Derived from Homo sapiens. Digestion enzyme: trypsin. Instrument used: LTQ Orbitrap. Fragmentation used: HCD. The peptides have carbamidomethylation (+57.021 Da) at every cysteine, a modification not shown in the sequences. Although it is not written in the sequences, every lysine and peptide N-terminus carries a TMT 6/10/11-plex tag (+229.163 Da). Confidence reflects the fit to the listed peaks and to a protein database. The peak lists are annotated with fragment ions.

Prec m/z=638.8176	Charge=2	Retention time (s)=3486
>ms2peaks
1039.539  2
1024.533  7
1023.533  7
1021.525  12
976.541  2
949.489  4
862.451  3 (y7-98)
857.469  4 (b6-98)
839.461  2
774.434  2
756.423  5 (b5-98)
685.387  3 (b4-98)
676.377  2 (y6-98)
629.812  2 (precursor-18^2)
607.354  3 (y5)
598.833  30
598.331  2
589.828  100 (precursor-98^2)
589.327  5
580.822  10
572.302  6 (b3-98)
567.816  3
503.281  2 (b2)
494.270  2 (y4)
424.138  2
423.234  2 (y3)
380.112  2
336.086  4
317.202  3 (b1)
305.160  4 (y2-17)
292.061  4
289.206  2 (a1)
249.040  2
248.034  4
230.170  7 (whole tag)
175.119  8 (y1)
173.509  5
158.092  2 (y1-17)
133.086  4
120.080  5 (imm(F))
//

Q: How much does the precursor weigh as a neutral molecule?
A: First m/z − 1.00728, then × 2: 1275.621 Da.

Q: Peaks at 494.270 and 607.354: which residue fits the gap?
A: gap=113.084; residue=leucine or isoleucine (L/I); residue mass=113.084

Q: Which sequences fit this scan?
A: SWS[+79.9663]LATFR, confident

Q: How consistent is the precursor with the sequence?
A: The calculated m/z equals 638.8181; accordingly, the error equals -0.7 ppm.

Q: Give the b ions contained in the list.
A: b1 and b2.

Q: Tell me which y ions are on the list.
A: y1, y3, y4 and y5.

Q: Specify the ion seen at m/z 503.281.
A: The ion at m/z 503.281 is b2, corresponding to the first 2 residues (SW), charge 1+.